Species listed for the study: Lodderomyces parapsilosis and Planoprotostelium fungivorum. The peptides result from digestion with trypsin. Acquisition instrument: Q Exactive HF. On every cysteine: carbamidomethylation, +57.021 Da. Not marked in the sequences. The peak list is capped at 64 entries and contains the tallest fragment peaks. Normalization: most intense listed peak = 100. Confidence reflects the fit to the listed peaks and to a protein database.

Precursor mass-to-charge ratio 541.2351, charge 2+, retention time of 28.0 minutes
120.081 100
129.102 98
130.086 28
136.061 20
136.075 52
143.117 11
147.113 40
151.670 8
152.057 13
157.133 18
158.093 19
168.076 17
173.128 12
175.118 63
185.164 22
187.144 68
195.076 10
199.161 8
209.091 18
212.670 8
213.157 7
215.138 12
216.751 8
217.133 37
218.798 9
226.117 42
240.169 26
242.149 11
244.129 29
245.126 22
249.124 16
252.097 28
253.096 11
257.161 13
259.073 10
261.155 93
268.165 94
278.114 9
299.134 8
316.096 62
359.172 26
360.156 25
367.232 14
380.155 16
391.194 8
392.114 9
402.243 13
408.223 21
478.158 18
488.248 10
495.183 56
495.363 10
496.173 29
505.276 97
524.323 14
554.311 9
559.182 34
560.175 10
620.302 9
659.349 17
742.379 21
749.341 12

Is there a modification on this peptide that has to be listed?
Yes, the peptide is modified: oxidation on M3.

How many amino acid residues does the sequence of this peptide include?
The peptide is 9 residues long.

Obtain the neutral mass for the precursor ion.
M = (m/z − 1.00728) × 2 = 1080.456 Da.

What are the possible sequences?
* QGM(+15.99)EDPFNK (confidence 99%)

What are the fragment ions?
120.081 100 imm. F
129.102 98 y1-H2O
130.086 28 y1-NH3
136.061 20 ?
136.075 52 ?
143.117 11 ?
147.113 40 y1
151.670 8 ?
152.057 13 ?
157.133 18 ?
158.093 19 a2
168.076 17 b2-H2O
173.128 12 ?
175.118 63 ?
185.164 22 ?
187.144 68 ?
195.076 10 ?
199.161 8 ?
209.091 18 ?
212.670 8 ?
213.157 7 ?
215.138 12 ?
216.751 8 ?
217.133 37 ?
218.798 9 ?
226.117 42 ?
240.169 26 ?
242.149 11 ?
244.129 29 y2-NH3
245.126 22 ?
249.124 16 ?
252.097 28 ?
253.096 11 ?
257.161 13 ?
259.073 10 ?
261.155 93 y2
268.165 94 ?
278.114 9 ?
299.134 8 ?
316.096 62 b3-NH3
359.172 26 internal PFN
360.156 25 internal DPF
367.232 14 ?
380.155 16 ?
391.194 8 y3-NH3
392.114 9 internal M(+15.99)ED
402.243 13 ?
408.223 21 y3
478.158 18 ?
488.248 10 y4-NH3
495.183 56 ?
495.363 10 ?
496.173 29 ?
505.276 97 y4
524.323 14 ?
554.311 9 ?
559.182 34 b5-H2O
560.175 10 ?
620.302 9 y5
659.349 17 ?
742.379 21 ?
749.341 12 y6

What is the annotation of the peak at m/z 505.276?
The m/z 505.276 peak is y4, meaning the last 4 residues (PFNK), charge 1+.

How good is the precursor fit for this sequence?
Error in ppm: +1.0 (calculated m/z 541.2346).